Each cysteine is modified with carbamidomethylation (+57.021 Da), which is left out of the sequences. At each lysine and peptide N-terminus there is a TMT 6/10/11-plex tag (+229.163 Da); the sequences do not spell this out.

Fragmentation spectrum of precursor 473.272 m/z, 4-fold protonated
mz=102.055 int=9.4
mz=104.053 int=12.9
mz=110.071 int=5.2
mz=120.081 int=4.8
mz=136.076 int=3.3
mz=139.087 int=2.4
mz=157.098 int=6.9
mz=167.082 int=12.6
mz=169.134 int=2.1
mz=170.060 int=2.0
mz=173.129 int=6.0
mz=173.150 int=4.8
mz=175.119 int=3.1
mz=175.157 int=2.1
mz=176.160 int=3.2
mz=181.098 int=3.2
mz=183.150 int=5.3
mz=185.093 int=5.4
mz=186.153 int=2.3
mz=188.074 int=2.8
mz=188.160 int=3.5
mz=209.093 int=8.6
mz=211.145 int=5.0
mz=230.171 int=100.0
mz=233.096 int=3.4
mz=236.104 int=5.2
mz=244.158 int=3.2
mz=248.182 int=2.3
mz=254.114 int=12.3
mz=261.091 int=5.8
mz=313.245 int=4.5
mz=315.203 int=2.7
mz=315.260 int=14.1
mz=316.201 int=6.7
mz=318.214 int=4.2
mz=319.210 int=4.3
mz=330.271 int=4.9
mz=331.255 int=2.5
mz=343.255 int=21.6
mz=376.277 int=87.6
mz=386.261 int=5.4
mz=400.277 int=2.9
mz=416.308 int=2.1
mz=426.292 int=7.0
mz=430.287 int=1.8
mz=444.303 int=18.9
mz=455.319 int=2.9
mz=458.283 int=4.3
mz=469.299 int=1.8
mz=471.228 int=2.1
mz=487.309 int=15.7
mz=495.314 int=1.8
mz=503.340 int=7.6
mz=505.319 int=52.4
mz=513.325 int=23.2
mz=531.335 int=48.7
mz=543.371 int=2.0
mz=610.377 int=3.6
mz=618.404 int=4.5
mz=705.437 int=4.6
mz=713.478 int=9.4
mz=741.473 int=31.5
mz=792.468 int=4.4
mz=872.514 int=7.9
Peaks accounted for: y1 (376.28) | y2 (505.32) | y3 (618.40) | y4 (705.44) | y5 (792.47) | b1 (343.26) | b2 (444.30) | b3 (531.34) | b5 (741.47) | b6 (872.51) | y2-H2O (487.31) | y2-H2O++ (244.16) | b2-H2O (426.29) | b3-H2O (513.33) | b4-H2O (610.38) | a1 (315.26) | a2 (416.31) | a3 (503.34) | a5 (713.48) | int(SP-CO) (157.10) | int(SP-H2O) (167.08) | int(PL-CO) (183.15) | int(SP) (185.09) | int(PL) (211.15) | int(ME-CO) (233.10) | int(ME) (261.09) | int(PLME) (471.23) | Imm-E (102.06) | Imm-M (104.05) | tag ion (230.17)
Candidate: ITSPLMEPSSIEK
Certainty: 0.99
Lower-ranked matches: none close
Molecular formula: C78[13C]8H146N16[15N]2O26S | Calculated monoisotopic mass: 1889.0585 Da | Source protein: Proteasome subunit alpha type-5 (PSMA5, P28066)

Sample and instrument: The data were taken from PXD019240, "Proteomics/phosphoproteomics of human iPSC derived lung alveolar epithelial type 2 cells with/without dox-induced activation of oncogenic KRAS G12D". Material from Homo sapiens was analysed. Experimental condition: strain: iPSC line with NKX2-1 GFP and SFTPC tdTomato reporters; material: iPSC-derived alveolar epithelial type 2 cells; genotype: doxycycline-inducible KRAS G12D in AAVS1; extract: whole proteome; tmt mix: doxycycline vs vehicle. Proteins were subjected to digestion with trypsin. MS used: Q Exactive HF-X. Fragment peaks have been charge-reduced to 1+ wherever their charge could be determined.